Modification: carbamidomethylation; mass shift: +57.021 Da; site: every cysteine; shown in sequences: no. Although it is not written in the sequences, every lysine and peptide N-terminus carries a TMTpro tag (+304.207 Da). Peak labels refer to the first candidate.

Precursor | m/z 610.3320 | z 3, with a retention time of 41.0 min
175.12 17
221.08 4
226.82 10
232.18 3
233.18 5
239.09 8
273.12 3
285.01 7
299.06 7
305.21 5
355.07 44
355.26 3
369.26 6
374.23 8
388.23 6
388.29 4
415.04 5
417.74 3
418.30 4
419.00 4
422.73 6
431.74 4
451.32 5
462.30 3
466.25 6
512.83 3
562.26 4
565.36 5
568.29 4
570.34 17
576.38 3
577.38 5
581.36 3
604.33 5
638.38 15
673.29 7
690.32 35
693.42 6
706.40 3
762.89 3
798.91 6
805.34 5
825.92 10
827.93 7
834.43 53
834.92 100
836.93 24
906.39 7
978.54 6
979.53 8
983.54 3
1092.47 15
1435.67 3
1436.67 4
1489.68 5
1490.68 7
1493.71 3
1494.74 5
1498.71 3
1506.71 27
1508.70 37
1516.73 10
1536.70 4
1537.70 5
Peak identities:
690.32	y6
570.34	b4++
175.12	y1
1092.47	y9
673.29	y6-NH3
827.93	b9++
906.39	y8
369.26	b1++
805.34	y7
305.21	whole tag
604.33	p-H2O+++
562.26	y5
706.40	b7++
462.30	b2++
512.83	b3++
273.12	y2-NH3
Assignment: KWTDQSGQDR
Estimated probability: 0.99
Calculated monoisotopic mass: 1827.9725 Da
Intensity explained: 21%
Bonds covered: 7 of 9
Neutral mass: 1827.974 Da
Order not shown by the fragments: S6-G7, Q8-D9

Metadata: Proteins were digested with trypsin. Instrument used: Orbitrap Fusion Lumos.